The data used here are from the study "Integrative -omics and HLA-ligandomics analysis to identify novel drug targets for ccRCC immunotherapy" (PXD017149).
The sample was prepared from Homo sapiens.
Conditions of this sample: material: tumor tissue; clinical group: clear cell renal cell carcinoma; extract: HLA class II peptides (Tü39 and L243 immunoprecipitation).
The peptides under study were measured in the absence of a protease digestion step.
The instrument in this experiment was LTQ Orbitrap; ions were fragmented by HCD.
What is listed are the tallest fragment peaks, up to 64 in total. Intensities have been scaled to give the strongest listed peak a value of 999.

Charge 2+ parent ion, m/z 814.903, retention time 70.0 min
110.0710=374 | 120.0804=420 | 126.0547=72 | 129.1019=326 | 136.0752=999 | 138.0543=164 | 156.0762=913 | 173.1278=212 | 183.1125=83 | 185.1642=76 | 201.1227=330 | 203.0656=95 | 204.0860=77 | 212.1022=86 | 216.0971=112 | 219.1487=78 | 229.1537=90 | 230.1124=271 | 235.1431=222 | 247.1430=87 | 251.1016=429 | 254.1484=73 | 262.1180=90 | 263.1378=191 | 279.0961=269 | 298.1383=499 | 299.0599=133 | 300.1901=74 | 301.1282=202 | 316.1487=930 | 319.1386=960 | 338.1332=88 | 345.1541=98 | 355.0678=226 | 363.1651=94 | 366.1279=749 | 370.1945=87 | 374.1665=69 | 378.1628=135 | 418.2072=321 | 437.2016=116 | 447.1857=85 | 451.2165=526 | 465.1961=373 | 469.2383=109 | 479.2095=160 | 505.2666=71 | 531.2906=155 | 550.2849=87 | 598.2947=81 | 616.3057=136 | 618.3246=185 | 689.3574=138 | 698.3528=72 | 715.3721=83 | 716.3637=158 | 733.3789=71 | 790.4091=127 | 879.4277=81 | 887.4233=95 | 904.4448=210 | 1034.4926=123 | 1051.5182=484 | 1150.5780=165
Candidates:
1. ISDYVFNTASLVYH (near certain)
Modified residues: none; Formula: C76H109N17O23; Calculated monoisotopic mass: 1627.7882 Da; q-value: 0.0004; Protein's organism: Homo sapiens
Interpreted peaks:
immonium H: 110.0710
immonium F: 120.0804
immonium Y: 136.0752
y1: 156.0762
a2: 173.1278
b2-H2O: 183.1125
b2: 201.1227
int SD: 203.0656
int NT: 216.0971
int VF-CO: 219.1487
int YV-CO: 235.1431
int VF: 247.1430
int DY-CO: 251.1016
int FN: 262.1180
int YV: 263.1378
int DY: 279.0961
b3-H2O: 298.1383
int SLV: 300.1901
y2-H2O: 301.1282
b3: 316.1487
y2: 319.1386
int FNT-H2O: 345.1541
int FNT: 363.1651
int SDY: 366.1279
int NTAS: 374.1665
int DYV: 378.1628
y3: 418.2072
a4: 451.2165
int SDYV: 465.1961
b4: 479.2095
y4: 531.2906
y5: 618.3246
y6: 689.3574
y7: 790.4091
y8-NH3: 887.4233
y8: 904.4448
y9-NH3: 1034.4926
y9: 1051.5182
y10: 1150.5780